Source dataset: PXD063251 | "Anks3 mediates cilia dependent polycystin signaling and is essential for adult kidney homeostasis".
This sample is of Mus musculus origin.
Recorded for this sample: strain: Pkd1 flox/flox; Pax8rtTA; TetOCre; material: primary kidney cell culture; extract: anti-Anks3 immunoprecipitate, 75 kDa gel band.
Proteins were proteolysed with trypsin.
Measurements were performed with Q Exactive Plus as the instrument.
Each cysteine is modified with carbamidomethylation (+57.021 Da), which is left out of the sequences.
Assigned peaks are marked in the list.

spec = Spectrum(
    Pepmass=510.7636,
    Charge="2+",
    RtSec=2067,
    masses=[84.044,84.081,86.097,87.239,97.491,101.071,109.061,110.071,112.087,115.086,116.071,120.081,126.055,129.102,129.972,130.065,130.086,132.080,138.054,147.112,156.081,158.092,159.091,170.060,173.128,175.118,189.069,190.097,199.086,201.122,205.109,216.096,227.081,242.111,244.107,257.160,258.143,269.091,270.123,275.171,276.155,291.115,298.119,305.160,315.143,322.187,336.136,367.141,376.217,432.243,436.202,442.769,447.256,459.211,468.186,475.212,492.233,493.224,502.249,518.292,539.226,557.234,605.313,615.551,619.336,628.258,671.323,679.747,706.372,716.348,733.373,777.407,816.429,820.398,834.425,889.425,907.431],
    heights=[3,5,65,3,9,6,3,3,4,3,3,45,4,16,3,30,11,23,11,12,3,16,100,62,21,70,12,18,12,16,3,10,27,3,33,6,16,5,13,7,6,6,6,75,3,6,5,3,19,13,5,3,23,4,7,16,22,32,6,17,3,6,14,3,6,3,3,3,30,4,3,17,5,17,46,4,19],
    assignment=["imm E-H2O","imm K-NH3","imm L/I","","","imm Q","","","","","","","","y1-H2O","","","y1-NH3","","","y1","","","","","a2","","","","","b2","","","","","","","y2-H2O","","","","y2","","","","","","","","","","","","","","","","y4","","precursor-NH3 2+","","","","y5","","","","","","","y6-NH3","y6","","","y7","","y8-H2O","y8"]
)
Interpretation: LSSQLSEEK
Confidence: high
Modifications: none | Elemental formula: C42H73N11O18 | Calculated monoisotopic mass: 1019.5135 Da | Error: -0.8 ppm | From protein: Protein LYRIC (Mtdh, Q80WJ7) | Protein positions: 292-300 | Species: Mus musculus | Precursor neutral mass: 1019.513 Da
Likely also present: WGASTAATQK, 2+, precursor 510.76. Ions: b2 244.11, y2 275.17, b3 315.14, y3 376.22, y4 447.26, y5 518.29, y6 619.34, y7 706.37, y8 777.41, y9 834.43